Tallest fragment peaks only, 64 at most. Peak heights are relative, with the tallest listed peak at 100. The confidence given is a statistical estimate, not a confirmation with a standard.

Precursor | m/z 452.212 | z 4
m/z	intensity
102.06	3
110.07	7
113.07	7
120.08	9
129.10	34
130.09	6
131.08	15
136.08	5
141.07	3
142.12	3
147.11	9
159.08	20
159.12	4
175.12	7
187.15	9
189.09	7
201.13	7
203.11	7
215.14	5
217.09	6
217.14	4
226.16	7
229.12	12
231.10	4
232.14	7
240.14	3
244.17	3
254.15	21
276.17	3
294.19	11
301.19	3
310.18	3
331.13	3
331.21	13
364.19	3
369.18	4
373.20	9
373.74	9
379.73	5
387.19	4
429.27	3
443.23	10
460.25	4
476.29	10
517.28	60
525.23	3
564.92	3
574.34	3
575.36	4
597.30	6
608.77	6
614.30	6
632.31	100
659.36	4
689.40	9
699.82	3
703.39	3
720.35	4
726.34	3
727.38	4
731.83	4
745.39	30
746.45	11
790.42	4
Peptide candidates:
1. LTEM[Oxidation]VHTDHESSEFK, 90%
Modifications: oxidation on M4
Molecular formula: C76H116N20O29S
Calculated mass: 1804.7938 Da
Backbone bonds with an ion: 8 of 14
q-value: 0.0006
Precursor neutral mass: 1804.819 Da
Order taken from the database: M4-V5, H6-H9, S11-E13
Peak labels:
* 102.06 = immonium E
* 110.07 = immonium H
* 120.08 = immonium F
* 129.10 = y(1)-H2O
* 130.09 = y(1)-NH3
* 147.11 = y(1)
* 187.15 = a(2)
* 215.14 = b(2)
* 276.17 = y(2)-H2O
* 294.19 = y(2)
* 564.92 = y(14)+++
* 597.30 = y(5)
* 608.77 = y(10)++
* 726.34 = y(6)
* 731.83 = y(12)++
Further peaks fit a co-eluting peptide: GTIDGEVGR [z=2] - b(2) 159.08, y(1) 175.12, y(2) 232.14, y(3) 331.21, b(4) 387.19, y(5) 517.28, y(6) 632.31, y(7) 745.39

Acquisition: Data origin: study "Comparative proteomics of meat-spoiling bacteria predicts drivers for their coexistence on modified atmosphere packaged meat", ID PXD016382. Peptides were generated by digestion with trypsin. Instrument and fragmentation method: Q Exactive HF-X, HCD.